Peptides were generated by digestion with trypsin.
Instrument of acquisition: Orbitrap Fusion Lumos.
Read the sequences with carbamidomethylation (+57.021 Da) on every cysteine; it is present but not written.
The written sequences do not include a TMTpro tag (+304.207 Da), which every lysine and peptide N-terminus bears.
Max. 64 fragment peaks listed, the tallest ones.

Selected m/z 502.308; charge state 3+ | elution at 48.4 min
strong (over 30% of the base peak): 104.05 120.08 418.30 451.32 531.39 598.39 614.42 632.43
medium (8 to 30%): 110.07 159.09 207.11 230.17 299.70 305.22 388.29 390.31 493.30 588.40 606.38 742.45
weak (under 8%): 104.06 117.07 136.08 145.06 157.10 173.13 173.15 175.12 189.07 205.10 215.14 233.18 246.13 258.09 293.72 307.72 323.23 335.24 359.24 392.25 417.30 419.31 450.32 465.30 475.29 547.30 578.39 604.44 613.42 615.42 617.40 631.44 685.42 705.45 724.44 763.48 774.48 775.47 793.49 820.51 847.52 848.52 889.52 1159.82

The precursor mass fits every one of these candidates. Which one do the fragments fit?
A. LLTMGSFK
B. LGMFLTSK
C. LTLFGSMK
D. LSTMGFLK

A fits best. The b and y ions that match come to 10 for A, 2 for B, 3 for C and 3 for D.

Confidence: firm
Annotation: 451.32 -> y1 +K, 598.39 -> y2 +F, 299.70 -> y2^2, 685.42 -> y3 +S, 742.45 -> y4 +G, 418.30 -> b1 +L, 531.39 -> b2 +L, 632.43 -> b3 +T, 763.48 -> b4 +M, 820.51 -> b5 +G, 724.44 -> y4-H2O, 614.42 -> b3-H2O, 889.52 -> b6-H2O, 390.31 -> a1, 604.44 -> a3, 117.07 -> GS-CO internal, 145.06 -> GS internal, 189.07 -> MG internal, 215.14 -> LT internal, 104.05 -> imm(M), 120.08 -> imm(F), 305.22 -> tag ion